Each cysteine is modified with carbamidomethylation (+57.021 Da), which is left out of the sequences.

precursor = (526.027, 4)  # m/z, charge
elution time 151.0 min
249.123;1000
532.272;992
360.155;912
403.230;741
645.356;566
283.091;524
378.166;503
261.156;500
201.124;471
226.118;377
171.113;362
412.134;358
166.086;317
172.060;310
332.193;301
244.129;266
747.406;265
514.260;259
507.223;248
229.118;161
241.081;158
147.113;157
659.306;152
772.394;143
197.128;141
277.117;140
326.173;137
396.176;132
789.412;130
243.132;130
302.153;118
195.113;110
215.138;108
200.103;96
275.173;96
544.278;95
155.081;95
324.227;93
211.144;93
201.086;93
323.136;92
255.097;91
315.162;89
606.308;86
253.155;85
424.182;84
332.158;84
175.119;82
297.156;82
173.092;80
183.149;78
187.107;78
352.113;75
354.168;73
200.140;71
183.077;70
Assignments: 532.27 y5; 403.23 y4; 645.36 y6; 261.16 y2; 171.11 b1; 332.19 y3; 244.13 y2-NH3; 514.26 y5-H2O; 147.11 y1; 659.31 b5; 772.39 b6; 302.15 b2; 544.28 b4; 315.16 y3-NH3
Ranked matches:
#1 [+42.0106]-KMEIDLKDLEAQIEAANK | 90%
PTMs: acetylation on the N-terminus; Molecular formula: C90H153N23O32S; Calculated mass: 2100.0773 Da; Explained intensity: 36%; Bond coverage: 11 of 17; Organism: Mus musculus; Residues whose order the peaks leave open: E3-I4, K7-Q12

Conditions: The sample material stems from Mus musculus. Experimental condition: material: whole brain lysate immunoprecipitate; treatment: anti-Gαo IP, GDP; dose: 100 µM nucleotide; extract: gel plug in-gel tryptic digest. Digestion enzyme: trypsin. The mass spectrometer was Q Exactive Plus.